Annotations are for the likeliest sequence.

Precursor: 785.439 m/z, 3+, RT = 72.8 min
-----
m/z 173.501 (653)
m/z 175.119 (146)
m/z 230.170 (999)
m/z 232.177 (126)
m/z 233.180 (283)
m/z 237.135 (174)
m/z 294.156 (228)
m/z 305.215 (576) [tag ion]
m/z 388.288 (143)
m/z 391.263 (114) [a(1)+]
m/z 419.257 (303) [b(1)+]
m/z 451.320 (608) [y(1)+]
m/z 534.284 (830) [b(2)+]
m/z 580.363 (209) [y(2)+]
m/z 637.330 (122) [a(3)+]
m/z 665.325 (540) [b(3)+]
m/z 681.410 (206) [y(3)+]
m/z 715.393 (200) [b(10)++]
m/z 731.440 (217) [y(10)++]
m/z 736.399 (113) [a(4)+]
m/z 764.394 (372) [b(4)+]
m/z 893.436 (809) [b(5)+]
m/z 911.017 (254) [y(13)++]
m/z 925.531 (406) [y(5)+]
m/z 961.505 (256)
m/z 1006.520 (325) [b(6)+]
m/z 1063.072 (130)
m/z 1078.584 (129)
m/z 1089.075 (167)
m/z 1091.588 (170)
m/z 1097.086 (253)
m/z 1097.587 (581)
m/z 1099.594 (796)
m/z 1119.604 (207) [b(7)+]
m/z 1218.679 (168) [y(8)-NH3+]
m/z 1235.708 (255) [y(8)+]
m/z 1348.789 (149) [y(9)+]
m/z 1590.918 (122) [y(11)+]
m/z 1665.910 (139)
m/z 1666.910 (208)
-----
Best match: (+304.21)-NDMVELLGPRPFTEK(+304.21) (99%)
Modified residues: a TMTpro tag on the N-terminus and a TMTpro tag on K15 | Monoisotopic mass: 2353.2961 Da | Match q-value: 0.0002 | Protein match: AFG3 like matrix AAA peptidase subunit 2 (Afg3l2, F1LN92) | Position in protein: 738-752 | Measured neutral mass: 2353.295 Da | Order not shown by the fragments: G8-R10, P11-F12

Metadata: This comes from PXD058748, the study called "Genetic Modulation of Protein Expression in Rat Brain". Sampled organism(s): Rattus norvegicus. Conditions of this sample: material: whole brain. Proteins were cut into peptides with trypsin. MS2 spectra: HCD, acquired on Orbitrap Fusion.